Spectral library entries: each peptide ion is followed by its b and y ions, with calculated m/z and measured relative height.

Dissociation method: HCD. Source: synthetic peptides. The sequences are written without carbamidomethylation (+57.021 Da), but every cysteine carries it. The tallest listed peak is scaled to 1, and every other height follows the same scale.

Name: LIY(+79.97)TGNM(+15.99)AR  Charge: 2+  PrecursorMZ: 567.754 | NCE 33
BEGIN PEAKS
[175.119,0.17] (y1)
[227.175,0.38] (b2)
[246.156,0.04] (y2)
[470.205,0.30] (b3)
[507.234,0.06] (y4)
[511.212,0.36] (y8²⁺)
[564.256,0.26] (y5)
[571.253,0.03] (b4)
[665.304,0.46] (y6)
[889.353,0.02] (b7)
[908.333,1.00] (y7)
[1021.417,0.10] (y8)
END PEAKS

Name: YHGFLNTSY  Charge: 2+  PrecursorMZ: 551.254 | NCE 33
BEGIN PEAKS
[182.081,1.00] (y1)
[269.113,0.49] (y2)
[301.130,0.51] (b2)
[358.151,0.21] (b3)
[366.677,0.02] (b6²⁺)
[370.161,0.04] (y3)
[417.201,0.06] (b7²⁺)
[505.219,0.29] (b4)
[618.303,0.40] (b5)
[732.346,0.34] (b6)
[833.394,0.17] (b7)
[920.426,0.08] (b8)
END PEAKS

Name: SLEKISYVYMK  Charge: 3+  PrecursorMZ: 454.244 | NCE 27
BEGIN PEAKS
[147.113,0.55] (y1)
[201.123,0.51] (b2)
[221.112,0.02] (y3²⁺)
[270.646,0.07] (y4²⁺)
[278.153,0.43] (y2)
[330.166,0.05] (b3)
[352.178,0.06] (y5²⁺)
[411.224,0.03] (b7²⁺)
[441.217,1.00] (y3)
[458.261,0.13] (b4)
[516.283,0.37] (y8²⁺)
[540.285,0.63] (y4)
[542.290,0.06] (b9²⁺)
[571.345,0.12] (b5)
[580.805,0.60] (y9²⁺)
[637.347,0.31] (y10²⁺)
[658.377,0.24] (b6)
[703.348,0.34] (y5)
[790.380,0.85] (y6)
[821.440,0.21] (b7)
[903.464,0.67] (y7)
[920.509,0.05] (b8)
[1031.559,0.05] (y8)
END PEAKS

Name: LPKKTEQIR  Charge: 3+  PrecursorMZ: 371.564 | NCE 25
BEGIN PEAKS
[175.119,0.02] (y1)
[211.144,0.02] (b2)
[288.203,0.02] (y2)
[387.727,0.05] (y6²⁺)
[416.262,0.03] (y3)
[451.775,0.20] (y7²⁺)
[500.301,1.00] (y8²⁺)
[545.304,0.03] (y4)
[646.352,0.09] (y5)
[774.447,0.16] (y6)
[902.542,0.02] (y7)
END PEAKS

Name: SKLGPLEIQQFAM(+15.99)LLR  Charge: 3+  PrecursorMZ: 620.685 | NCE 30
BEGIN PEAKS
[175.119,0.26] (y1)
[216.134,0.29] (b2)
[242.150,0.18] (b5²⁺)
[288.203,0.18] (y2)
[310.183,0.05] (y5²⁺)
[386.240,0.05] (b4)
[401.287,0.21] (y3)
[548.323,0.43] (y4)
[596.377,0.17] (b6)
[619.360,1.00] (y5)
[725.419,0.93] (b7)
[766.428,0.88] (y6)
[838.503,0.27] (b8)
[894.487,0.70] (y7)
[966.562,0.26] (b9)
[1022.545,0.30] (y8)
[1094.620,0.21] (b10)
[1135.629,0.06] (y9)
END PEAKS

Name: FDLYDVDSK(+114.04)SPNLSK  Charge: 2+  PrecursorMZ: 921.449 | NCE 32
BEGIN PEAKS
[147.113,0.23] (y1)
[234.145,0.31] (y2)
[263.103,0.80] (b2)
[347.229,0.14] (y3)
[376.187,0.50] (b3)
[461.272,0.10] (y4)
[539.250,0.08] (b4)
[558.325,1.00] (y5)
[645.357,0.59] (y6)
[654.277,0.18] (b5)
[974.527,0.43] (y8)
[1089.553,0.82] (y9)
[1188.622,0.32] (y10)
[1303.649,0.47] (y11)
[1466.712,0.25] (y12)
END PEAKS

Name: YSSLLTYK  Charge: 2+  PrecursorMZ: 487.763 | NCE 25
BEGIN PEAKS
[147.113,0.04] (y1)
[251.103,0.35] (b2)
[310.176,0.06] (y2)
[338.135,0.02] (b3)
[411.224,0.15] (y3)
[451.219,0.01] (b4)
[524.308,0.17] (y4)
[637.392,0.12] (y5)
[724.424,1.00] (y6)
[811.456,0.77] (y7)
END PEAKS

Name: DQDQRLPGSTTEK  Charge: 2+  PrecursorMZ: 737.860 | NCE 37
BEGIN PEAKS
[147.113,1.00] (y1)
[244.093,0.49] (b2)
[276.155,0.37] (y2)
[359.120,0.18] (b3)
[377.203,0.43] (y3)
[455.723,0.10] (b8²⁺)
[478.251,0.21] (y4)
[558.804,0.56] (y10²⁺)
[565.283,0.08] (y5)
[622.304,0.16] (y6)
[643.279,1.00] (b5)
[680.347,0.21] (y12²⁺)
[719.357,0.70] (y7)
[756.363,0.69] (b6)
[832.441,0.17] (y8)
[910.438,0.28] (b8)
[988.542,0.13] (y9)
[997.470,0.29] (b9)
[1098.517,0.20] (b10)
[1116.601,0.06] (y10)
[1199.565,0.18] (b11)
[1231.628,0.11] (y11)
[1328.608,0.19] (b12)
END PEAKS